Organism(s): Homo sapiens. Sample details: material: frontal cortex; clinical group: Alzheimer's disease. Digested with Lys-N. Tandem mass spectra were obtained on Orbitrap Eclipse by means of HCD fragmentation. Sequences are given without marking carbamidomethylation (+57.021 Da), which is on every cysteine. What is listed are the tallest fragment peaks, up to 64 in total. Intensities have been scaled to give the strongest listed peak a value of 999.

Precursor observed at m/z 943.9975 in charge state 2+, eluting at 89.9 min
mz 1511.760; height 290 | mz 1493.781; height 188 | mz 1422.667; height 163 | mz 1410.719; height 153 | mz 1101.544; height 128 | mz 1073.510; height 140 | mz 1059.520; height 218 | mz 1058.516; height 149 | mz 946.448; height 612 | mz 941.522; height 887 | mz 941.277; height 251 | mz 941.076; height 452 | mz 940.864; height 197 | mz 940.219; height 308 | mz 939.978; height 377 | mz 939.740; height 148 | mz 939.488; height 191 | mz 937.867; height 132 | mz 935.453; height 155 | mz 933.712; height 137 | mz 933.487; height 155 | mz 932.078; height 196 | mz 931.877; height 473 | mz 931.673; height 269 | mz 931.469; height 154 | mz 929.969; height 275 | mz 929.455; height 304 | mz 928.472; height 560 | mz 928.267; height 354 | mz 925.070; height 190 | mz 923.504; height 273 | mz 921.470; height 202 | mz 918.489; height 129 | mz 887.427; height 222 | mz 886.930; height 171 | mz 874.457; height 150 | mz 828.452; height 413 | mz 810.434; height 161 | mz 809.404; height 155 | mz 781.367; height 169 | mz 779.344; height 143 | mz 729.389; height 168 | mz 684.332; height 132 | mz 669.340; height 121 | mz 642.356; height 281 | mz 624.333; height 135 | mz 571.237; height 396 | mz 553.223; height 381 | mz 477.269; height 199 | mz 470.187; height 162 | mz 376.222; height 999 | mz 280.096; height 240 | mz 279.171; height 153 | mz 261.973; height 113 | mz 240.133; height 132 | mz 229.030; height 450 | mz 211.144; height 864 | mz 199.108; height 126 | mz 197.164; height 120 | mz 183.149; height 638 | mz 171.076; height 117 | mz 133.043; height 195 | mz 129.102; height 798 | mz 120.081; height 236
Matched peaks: -
Candidates: no reliable match